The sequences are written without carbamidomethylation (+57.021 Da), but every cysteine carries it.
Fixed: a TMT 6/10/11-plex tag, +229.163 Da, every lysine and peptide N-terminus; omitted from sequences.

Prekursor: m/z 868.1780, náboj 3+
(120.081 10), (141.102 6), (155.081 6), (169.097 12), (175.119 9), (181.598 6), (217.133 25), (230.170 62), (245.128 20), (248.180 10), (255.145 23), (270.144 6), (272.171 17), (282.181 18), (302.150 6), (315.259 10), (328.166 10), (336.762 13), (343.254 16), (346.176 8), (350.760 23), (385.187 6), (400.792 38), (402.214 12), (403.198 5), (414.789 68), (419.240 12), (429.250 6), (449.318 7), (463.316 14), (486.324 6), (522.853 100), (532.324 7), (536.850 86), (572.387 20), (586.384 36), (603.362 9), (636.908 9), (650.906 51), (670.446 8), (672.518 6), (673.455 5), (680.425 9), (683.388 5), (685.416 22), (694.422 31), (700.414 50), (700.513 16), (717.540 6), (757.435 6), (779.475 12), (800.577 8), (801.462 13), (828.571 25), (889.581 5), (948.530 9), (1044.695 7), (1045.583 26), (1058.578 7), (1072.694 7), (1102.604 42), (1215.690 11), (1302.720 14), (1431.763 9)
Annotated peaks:
y1 +R	175.119
y2 +P	272.171
y3 +F	419.240
y4 +I	532.324
y5 +A	603.362
y6 +P	700.414
y7 +T	801.462
y8 +F	948.530
y9 +P	1045.583
y10 +G	1102.604
y11 +L	1215.690
y12 +S	1302.720
y13 +E	1431.763
b1 +L	343.254
b2 +K	700.513
b2++	350.760
b3 +Q	828.571
b3++	414.789
b4++ +P	463.316
b5 +F	1072.694
b5++	536.850
b6++ +V	586.384
b7++ +E	650.906
b8++ +S	694.422
b10++ +LG	779.475
y2-NH3	255.145
y3-NH3	402.214
y6-NH3	683.388
b8-H2O++	685.416
a1	315.259
a2	672.518
a3	800.577
a5	1044.695
int PA-CO	141.102
int GP	155.081
int PA	169.097
int PF-CO	217.133
int PF	245.128
int TPA	270.144
int PAI	282.181
int GPF	302.150
int PFT-H2O	328.166
int PFT	346.176
int GPFT	403.198
int PAIF	429.250
int KQ	486.324
immonium F	120.081
cleaved tag	230.170
Assignment: LKQPFVESLGPFTPAIFPR - very strong, 99%
Modified residues: only the fixed ones
Elemental formula: C120[13C]8H198N26[15N]2O29
Theoretical neutral mass: 2601.5089 Da
Precursor mass error: +1.3 ppm
Backbone bonds with an ion: 18 of 18
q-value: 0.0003
Protein: Angiotensinogen (Agt, P01015)
Protein positions: 209-227
Observed mass: 2601.512 Da

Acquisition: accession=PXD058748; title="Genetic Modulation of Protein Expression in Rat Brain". Species: Rattus norvegicus. Sample details: material: whole brain. The protease here was trypsin. The mass spectrometer used was Orbitrap Fusion, with HCD as the fragmentation method.